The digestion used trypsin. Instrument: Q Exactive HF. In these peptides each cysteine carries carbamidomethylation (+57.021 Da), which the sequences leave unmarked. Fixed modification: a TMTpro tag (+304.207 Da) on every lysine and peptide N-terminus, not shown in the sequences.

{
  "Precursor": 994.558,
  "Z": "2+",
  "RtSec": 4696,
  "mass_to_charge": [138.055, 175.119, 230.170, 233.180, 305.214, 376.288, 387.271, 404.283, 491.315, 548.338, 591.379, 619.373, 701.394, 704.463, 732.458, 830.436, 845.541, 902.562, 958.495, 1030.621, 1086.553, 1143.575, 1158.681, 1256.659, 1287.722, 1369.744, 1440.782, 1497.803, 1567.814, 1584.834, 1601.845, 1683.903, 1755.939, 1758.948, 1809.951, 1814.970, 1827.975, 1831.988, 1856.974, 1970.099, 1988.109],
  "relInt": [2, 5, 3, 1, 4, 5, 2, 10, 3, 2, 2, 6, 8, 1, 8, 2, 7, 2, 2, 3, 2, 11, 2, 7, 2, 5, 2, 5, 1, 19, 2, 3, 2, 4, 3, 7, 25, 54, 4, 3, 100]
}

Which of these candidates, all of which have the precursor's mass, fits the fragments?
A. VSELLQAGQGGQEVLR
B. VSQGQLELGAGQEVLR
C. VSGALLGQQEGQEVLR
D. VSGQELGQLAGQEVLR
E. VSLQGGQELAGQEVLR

The answer is C.

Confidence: secure, 99%
Ion assignments:
| m/z | ion |
|---|---|
| 175.12 | y1 |
| 305.21 | tag ion |
| 376.29 | a1 |
| 387.27 | y3 |
| 404.28 | b1 |
| 491.32 | b2 |
| 548.34 | b3 |
| 591.38 | a4 |
| 619.37 | b4 |
| 701.39 | y6 |
| 704.46 | a5 |
| 732.46 | b5 |
| 830.44 | y7 |
| 845.54 | b6 |
| 902.56 | b7 |
| 958.50 | y8 |
| 1030.62 | b8 |
| 1086.55 | y9 |
| 1143.58 | y10 |
| 1158.68 | b9 |
| 1256.66 | y11 |
| 1287.72 | b10 |
| 1369.74 | y12 |
| 1440.78 | y13 |
| 1497.80 | y14 |
| 1567.81 | y15-NH3 |
| 1584.83 | y15 |
| 1601.85 | b13 |
| 1988.11 | precursor |